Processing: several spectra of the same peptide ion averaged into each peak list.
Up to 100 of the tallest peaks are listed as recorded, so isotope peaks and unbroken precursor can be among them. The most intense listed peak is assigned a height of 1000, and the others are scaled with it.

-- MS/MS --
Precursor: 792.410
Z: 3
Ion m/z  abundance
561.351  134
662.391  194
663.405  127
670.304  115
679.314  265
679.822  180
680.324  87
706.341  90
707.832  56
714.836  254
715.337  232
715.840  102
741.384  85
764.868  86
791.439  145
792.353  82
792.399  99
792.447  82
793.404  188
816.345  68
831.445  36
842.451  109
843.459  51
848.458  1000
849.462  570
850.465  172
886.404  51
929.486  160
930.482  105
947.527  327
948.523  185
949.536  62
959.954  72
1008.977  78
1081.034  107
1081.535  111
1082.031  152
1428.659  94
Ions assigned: 561.351 -> y5+; 662.391 -> y6+; 848.458 -> y8+; 947.527 -> y9+; 1081.034 -> y20++; 842.451 -> b7+; 929.486 -> b8+; 679.314 -> b12++; 1428.659 -> b13+; 714.836 -> b13++; 831.445 -> y8-NH3+; 670.304 -> b12-H2O++; 792.399 -> parent+++; 663.405 -> y6+ M+1; 679.822 -> b12++ M+1; 680.324 -> b12++ M+2; 715.337 -> b13++ M+1; 715.840 -> b13++ M+2; 843.459 -> b7+ M+1; 849.462 -> y8+ M+1; 850.465 -> y8+ M+2; 930.482 -> b8+ M+1; 948.523 -> y9+ M+1; 949.536 -> y9+ M+2; 1081.535 -> y20++ M+1; 1082.031 -> y20++ M+2
Call: TLMFVHISPESDAVGETISTLK - 90%
Chemical formula: C105H171N25O35S
Cleavages seen: 8 of 21

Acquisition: The sample originates from Zea mays. How were the ions fragmented? By CID.